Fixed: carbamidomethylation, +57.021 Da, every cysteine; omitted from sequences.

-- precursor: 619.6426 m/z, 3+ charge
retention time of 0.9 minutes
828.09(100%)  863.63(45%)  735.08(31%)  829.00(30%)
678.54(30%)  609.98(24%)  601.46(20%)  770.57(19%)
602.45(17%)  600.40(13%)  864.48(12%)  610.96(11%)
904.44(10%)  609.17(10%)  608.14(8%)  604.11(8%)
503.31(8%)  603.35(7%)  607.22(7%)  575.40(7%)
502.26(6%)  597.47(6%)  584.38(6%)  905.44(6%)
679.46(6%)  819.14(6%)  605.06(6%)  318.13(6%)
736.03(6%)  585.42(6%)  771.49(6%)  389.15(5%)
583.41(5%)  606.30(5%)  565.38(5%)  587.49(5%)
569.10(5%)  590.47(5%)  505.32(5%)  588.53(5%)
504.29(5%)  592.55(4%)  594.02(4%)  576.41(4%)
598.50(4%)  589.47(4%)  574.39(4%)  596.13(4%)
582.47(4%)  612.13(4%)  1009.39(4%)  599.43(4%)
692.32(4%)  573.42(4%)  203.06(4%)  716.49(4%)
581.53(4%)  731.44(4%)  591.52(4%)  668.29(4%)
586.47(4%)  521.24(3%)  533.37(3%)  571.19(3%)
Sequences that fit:
* MADAIDAHQPDYVVLAK, 0.99
Modified residues: none; Formula: C82H129N21O26S; Precursor mass error: -4.2 ppm; Explained intensity: 44%; Bond coverage: 7 of 16; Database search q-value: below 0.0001; Precursor neutral mass: 1855.906 Da; Stretches of unproven order: D6-Q9, P10-D11, Y12-K17
Marked peaks:
828.09 → y15^2
863.63 → y16^2
735.08 → y13^2
678.54 → y12^2
770.57 → y14^2
904.44 → y8
502.26 → b5
905.44 → y8 13C
318.13 → b3
389.15 → b4
583.41 → b11^2
692.32 → y6
203.06 → b2

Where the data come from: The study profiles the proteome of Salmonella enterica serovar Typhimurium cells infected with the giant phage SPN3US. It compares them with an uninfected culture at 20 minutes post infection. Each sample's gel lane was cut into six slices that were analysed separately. Peptides were produced with trypsin as the protease. These spectra were measured on LTQ Orbitrap Velos. Fragment m/z values are accurate only to about 0.5.